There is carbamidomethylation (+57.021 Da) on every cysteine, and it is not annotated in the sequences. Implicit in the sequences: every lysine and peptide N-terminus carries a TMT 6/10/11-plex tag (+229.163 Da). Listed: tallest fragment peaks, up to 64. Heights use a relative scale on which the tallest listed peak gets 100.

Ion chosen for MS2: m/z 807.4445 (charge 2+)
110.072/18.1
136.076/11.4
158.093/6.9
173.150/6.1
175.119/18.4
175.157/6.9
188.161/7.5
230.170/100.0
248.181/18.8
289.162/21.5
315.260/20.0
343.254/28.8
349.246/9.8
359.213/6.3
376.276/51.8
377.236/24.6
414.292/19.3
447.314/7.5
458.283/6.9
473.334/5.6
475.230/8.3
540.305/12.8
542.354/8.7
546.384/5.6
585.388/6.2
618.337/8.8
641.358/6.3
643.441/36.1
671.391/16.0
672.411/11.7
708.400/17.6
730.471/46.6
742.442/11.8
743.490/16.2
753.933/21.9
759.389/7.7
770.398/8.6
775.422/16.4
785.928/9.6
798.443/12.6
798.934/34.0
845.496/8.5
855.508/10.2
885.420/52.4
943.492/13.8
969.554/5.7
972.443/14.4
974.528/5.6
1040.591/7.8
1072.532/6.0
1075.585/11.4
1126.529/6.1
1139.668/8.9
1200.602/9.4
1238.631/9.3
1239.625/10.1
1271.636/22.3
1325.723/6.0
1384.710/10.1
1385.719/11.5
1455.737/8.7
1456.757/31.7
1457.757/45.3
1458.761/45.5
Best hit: LAQEAINAVGEGGR [99%]
Precursor error: +0.5 ppm | Matched intensity: 37% | Neutral mass: 1612.874 Da
Annotation:
158.093: y1-17
175.119: y1
230.170: tag ion
289.162: y3
315.260: a1
343.254: b1
414.292: b2
475.230: y5
542.354: b3
671.391: b4
742.442: b5
759.389: y8
798.443: precursor-18^2
798.934: precursor-17^2
855.508: b6
943.492: y10
969.554: b7
1040.591: b8
1072.532: y11
1139.668: b9
1200.602: y12
1271.636: y13
1325.723: b11

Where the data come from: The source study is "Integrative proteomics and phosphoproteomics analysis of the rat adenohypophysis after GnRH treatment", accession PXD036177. Sampled organism(s): Rattus norvegicus. Recorded for this sample: material: adenohypophysis; multiplexed conditions: negative control and GnRH (gonadorelin) treated. Proteins were subjected to digestion with trypsin. Peptides were fragmented with HCD and the spectra were recorded on Q Exactive HF.